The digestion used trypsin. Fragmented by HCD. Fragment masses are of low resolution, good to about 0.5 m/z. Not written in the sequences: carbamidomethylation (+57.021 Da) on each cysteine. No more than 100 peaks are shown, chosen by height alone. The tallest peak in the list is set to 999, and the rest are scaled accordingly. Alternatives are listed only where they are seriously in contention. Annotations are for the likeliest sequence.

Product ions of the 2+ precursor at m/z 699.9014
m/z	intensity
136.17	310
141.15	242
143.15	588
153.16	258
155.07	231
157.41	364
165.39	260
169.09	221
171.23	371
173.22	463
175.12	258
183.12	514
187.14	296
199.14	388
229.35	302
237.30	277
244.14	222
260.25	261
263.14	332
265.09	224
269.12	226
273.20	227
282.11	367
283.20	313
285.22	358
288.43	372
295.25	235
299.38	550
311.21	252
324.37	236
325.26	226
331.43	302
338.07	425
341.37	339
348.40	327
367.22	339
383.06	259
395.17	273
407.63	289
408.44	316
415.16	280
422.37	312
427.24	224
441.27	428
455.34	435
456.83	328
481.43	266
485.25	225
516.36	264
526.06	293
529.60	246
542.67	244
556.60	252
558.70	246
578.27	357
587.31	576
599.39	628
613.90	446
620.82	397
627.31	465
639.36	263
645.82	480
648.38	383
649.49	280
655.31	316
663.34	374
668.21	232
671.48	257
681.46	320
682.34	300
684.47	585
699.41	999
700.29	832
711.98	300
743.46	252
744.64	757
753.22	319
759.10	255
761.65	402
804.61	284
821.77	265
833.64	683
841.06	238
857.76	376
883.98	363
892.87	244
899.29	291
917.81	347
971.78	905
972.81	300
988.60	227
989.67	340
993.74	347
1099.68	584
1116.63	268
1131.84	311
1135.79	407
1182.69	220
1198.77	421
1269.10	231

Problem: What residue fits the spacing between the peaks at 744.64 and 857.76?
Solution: The interval measures 113.12 and matches leucine or isoleucine (L/I), residue mass 113.08.

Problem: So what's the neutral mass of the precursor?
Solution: M = (m/z − 1.00728) × 2 = 1397.788 Da.

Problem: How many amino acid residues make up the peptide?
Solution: Number of residues: 12.

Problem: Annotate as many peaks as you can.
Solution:
175.12 y1
288.43 y2
516.36 y4
744.64 y6
857.76 y7
971.78 y8
1099.68 y9
1198.77 y10
173.22 a2
972.81 y8 M+1

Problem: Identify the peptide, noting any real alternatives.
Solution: VTVQNLEVVEIR
Confidence in the match: 99%